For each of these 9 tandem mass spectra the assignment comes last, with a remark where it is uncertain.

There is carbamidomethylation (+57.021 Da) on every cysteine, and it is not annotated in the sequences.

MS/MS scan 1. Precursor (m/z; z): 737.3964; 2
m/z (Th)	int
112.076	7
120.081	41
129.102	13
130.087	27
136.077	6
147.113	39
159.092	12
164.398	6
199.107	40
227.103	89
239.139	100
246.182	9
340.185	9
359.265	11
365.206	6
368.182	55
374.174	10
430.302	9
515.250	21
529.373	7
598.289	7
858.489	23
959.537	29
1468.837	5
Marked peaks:
imm F: 120.08
y1-18: 129.10
y1-17: 130.09
y1: 147.11
int(PE-28): 199.11
int(PE): 227.10
b2: 239.14
y2: 246.18
a3: 340.19
y3: 359.27
b3: 368.18
int(PEF): 374.17
y4: 430.30
b4: 515.25
y5: 529.37
b5-18: 598.29
y8: 858.49
y9: 959.54
Leading candidate: [+27.9949]-LPEFTAEEVALVK
Conf.: 0.90
Lower-ranked matches: nothing close
Modified residues: formylation on the N-terminus
Precursor mass error: +1.3 ppm
Backbone bonds with an ion: 9 of 12
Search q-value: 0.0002
Residues whose order the peaks leave open: L1-P2, A6-E8

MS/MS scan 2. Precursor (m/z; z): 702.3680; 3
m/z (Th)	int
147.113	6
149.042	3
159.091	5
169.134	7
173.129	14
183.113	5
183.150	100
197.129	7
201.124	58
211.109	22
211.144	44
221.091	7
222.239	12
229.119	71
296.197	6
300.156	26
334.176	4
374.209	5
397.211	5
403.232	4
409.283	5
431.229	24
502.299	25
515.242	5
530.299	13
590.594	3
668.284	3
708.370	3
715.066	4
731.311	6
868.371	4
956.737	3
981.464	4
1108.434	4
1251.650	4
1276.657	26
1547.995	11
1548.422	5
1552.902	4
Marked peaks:
y1: 147.11
int(VP-28): 169.13
int(PI-28): 183.15
int(VP): 197.13
a2: 201.12
b2-18: 211.11
int(PI): 211.14
int(YG): 221.09
b2: 229.12
int(VPV): 296.20
b3: 300.16
int(IYG): 334.18
int(PIY): 374.21
b4: 397.21
int(PVVL): 409.28
int(PIYG): 431.23
y4: 515.24
int(PIYGV): 530.30
y13-17^2: 708.37
y6: 731.31
y7: 868.37
y8: 981.46
y11: 1276.66
Leading candidate: [+27.9949]-SIAPIYGVPVVLHTDHCAK
Conf.: 0.85
Lower-ranked matches: another sequence or form (confidence 0.15)
Modified residues: formylation on the N-terminus
Precursor mass error: +2.2 ppm
Backbone bonds with an ion: 9 of 18
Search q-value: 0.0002
Residues whose order the peaks leave open: S1-I2, I5-V8, P9-V11, T14-D15, H16-A18

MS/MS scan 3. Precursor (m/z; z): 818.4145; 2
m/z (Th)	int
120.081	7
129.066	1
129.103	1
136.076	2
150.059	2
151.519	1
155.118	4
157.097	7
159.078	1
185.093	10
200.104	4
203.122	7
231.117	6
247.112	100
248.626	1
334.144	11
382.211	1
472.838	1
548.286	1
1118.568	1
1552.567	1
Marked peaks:
imm F: 120.08
y1: 150.06
int(SP-28): 157.10
int(AS): 159.08
int(SP): 185.09
int(AQ): 200.10
a2: 203.12
b2: 231.12
y2: 247.11
y3: 334.14
b5: 548.29
b11: 1118.57
Leading candidate: VMLGFGNSLAQIASPM
Conf.: 0.90
Lower-ranked matches: nothing close
Modified residues: none
Precursor mass error: -1.0 ppm
Backbone bonds with an ion: 6 of 15
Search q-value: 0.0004
Residues whose order the peaks leave open: V1-M2, L3-F5, G6-Q11, I12-A13

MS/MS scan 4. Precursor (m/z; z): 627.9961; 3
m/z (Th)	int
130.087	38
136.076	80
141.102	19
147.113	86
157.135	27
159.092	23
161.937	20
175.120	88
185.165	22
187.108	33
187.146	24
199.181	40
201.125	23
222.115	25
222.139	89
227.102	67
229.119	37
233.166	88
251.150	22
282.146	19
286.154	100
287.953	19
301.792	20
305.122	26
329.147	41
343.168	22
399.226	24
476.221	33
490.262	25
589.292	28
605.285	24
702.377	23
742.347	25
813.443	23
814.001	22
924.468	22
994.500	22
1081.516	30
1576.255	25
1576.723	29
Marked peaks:
y1-17: 130.09
y1: 147.11
b2-18: 286.15
b4: 476.22
y5: 490.26
b5: 589.29
y6: 605.29
b6: 702.38
y7: 742.35
y10: 1081.52
Leading candidate: [+27.9949]-FKGDIIVPELHDASGQK
Conf.: 0.85
Lower-ranked matches: another sequence or form (confidence 0.15)
Modified residues: formylation on the N-terminus
Precursor mass error: +1.7 ppm
Backbone bonds with an ion: 8 of 16
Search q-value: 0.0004
Residues whose order the peaks leave open: F1-D4, P8-L10, A13-Q16

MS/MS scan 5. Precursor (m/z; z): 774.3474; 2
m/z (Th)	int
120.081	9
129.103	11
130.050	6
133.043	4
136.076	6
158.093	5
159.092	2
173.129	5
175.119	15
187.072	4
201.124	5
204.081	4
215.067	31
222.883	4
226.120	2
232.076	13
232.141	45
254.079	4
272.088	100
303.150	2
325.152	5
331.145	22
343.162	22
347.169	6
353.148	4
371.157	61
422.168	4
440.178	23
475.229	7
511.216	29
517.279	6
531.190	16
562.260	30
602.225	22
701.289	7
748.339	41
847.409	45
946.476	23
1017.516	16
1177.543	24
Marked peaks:
imm C(cam): 133.04
y1-17: 158.09
imm W: 159.09
y1: 175.12
a2: 187.07
int(CA-28): 204.08
b2: 215.07
int(CA): 232.08
y2: 232.14
b3-18: 254.08
b3: 272.09
int(VCA): 331.15
a4: 343.16
y3: 347.17
b4-18: 353.15
b4: 371.16
y4: 475.23
b5: 531.19
y5: 562.26
b6: 602.23
b7: 701.29
y6: 748.34
y7: 847.41
y8: 946.48
y9: 1017.52
y10: 1177.54
Leading candidate: [+27.9949]-GEGVCAVVWSQDGR
Conf.: 0.90
Lower-ranked matches: nothing close
Modified residues: formylation on the N-terminus
Precursor mass error: -2.1 ppm
Backbone bonds with an ion: 12 of 13
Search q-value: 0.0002
Residues whose order the peaks leave open: G1-E2

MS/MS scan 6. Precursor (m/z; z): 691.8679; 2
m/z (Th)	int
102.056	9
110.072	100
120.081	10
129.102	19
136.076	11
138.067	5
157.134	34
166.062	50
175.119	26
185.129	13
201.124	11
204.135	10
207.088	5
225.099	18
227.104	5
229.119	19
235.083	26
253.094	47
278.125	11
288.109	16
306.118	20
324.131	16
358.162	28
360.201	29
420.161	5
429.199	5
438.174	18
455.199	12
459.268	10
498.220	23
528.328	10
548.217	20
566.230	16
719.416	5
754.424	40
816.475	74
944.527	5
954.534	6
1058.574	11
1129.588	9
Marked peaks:
a1: 102.06
y1-18: 129.10
a2: 201.12
b2: 229.12
b3: 358.16
b4: 429.20
b5-18: 498.22
y4: 528.33
y6: 754.42
y8: 954.53
Leading candidate: [+27.9949]-TVEASIPEPQRK
Conf.: 0.35
Lower-ranked matches: another sequence or form (confidence 0.65)

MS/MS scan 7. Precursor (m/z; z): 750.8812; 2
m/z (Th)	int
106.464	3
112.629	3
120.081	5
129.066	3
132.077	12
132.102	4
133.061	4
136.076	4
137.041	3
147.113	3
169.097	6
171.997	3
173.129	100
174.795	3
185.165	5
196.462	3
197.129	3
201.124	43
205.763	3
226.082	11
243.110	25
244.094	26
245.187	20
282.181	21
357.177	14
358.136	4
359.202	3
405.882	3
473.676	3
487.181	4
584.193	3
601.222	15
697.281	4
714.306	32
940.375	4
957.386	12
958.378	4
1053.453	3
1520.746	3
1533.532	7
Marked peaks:
y1: 132.10
b2-17: 226.08
b2: 243.11
y2: 245.19
int(ENI): 357.18
b3: 358.14
b4: 487.18
b5-17: 584.19
b5: 601.22
b6-17: 697.28
b6: 714.31
b8: 957.39
b9-17: 1053.45
Leading candidate: NQDENIDQLVSIL
Conf.: 0.99
Lower-ranked matches: nothing close
Modified residues: none
Precursor mass error: +0.7 ppm
Backbone bonds with an ion: 8 of 12
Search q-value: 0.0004
Residues whose order the peaks leave open: N1-Q2, D7-Q8, L9-S11

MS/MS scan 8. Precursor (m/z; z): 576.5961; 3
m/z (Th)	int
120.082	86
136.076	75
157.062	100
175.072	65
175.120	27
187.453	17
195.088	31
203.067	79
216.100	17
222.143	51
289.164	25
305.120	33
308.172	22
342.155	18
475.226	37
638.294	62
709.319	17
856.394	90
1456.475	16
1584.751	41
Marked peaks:
imm F: 120.08
imm Y: 136.08
a2: 175.07
y1: 175.12
int(GH): 195.09
b2: 203.07
int(SQ): 216.10
y2: 289.16
int(GHI): 308.17
int(FGH): 342.16
y4: 475.23
y5: 638.29
y6: 709.32
y7: 856.39
Leading candidate: SDSQFGHIFAYGENR
Conf.: 0.99
Lower-ranked matches: nothing close
Modified residues: none
Precursor mass error: -2.0 ppm
Backbone bonds with an ion: 7 of 14
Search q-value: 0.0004
Residues whose order the peaks leave open: S1-D2, S3-I8, G12-E13

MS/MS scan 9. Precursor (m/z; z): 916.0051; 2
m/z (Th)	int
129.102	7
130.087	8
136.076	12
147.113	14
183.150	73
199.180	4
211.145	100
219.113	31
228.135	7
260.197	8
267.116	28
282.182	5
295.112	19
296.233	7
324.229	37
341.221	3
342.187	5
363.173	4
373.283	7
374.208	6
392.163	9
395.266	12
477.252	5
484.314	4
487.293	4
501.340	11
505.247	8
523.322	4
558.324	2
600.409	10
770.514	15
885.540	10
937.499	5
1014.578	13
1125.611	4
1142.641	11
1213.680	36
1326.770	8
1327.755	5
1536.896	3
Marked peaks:
y1-18: 129.10
y1-17: 130.09
imm Y: 136.08
y1: 147.11
int(PL-28): 183.15
int(PL): 211.15
int(VQ): 228.14
y2: 260.20
a2: 267.12
b2: 295.11
int(PLI): 324.23
int(IVQ): 341.22
int(MPL): 342.19
y3: 373.28
b3: 392.16
int(PLIA): 395.27
a4: 477.25
y4-17: 484.31
y4: 501.34
b4: 505.25
int(PLIAQ): 523.32
y5: 600.41
y7: 770.51
y8: 885.54
y9: 1014.58
y10-17: 1125.61
y10: 1142.64
y11: 1213.68
y12: 1326.77
y14: 1536.90
Leading candidate: YMPLIAQEDGIVQLIK
Conf.: 0.99
Lower-ranked matches: nothing close
Modified residues: none
Precursor mass error: -0.3 ppm
Backbone bonds with an ion: 13 of 15
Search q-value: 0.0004
Residues whose order the peaks leave open: Y1-M2, G10-I11

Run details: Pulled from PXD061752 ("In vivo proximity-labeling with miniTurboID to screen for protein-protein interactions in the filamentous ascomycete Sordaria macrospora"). In terms of species, the sample is from Sordaria macrospora. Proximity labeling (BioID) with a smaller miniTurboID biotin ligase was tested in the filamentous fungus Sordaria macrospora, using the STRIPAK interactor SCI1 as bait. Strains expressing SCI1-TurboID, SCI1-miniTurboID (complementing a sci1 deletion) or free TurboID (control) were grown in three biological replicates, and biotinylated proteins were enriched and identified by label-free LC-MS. The enzyme used for digestion was trypsin. Mass spectrometer: Q Exactive HF. Peaks come from MaxQuant's processed lists, in which most multiply charged fragments are given as 1+.